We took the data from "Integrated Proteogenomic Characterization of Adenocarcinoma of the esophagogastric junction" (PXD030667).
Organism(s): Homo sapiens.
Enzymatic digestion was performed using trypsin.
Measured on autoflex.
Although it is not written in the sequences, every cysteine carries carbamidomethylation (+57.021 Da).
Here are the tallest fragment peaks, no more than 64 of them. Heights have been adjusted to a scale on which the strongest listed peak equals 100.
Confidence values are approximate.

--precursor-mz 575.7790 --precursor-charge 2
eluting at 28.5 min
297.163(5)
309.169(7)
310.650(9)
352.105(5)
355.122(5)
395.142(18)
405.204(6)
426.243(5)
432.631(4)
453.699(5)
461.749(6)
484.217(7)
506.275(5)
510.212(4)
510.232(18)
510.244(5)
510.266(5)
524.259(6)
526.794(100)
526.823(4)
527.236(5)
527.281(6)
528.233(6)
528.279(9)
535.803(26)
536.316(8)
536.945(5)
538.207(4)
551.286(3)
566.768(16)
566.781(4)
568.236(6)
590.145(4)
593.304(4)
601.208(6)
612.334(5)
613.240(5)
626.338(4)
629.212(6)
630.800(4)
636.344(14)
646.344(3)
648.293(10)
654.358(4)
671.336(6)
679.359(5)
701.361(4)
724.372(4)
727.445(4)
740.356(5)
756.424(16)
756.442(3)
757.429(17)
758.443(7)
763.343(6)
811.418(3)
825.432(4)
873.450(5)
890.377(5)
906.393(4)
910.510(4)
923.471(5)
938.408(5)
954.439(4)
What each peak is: b3-H3PO4 (297.163), b3 (395.142), b7++ (453.699), b8++ (510.232), prec-H3PO4++ (526.794), internal REEI (528.279), prec-H2O++ (566.781), b5 (648.293), b6-H3PO4 (679.359), y6 (756.424), y7-H3PO4 (825.432), b7 (906.393)
Leading candidate: ARS[+79.9663]PREEIL (98%)
PTMs: phosphorylation on S3
Calculated mass: 1149.5543 Da
Cleavages seen: 4 of 8
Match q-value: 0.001
Protein match: Dyslexia-associated protein KIAA0319-like protein (KIAA0319L, Q8IZA0)
Location: 1041-1049
Measured neutral mass: 1149.543 Da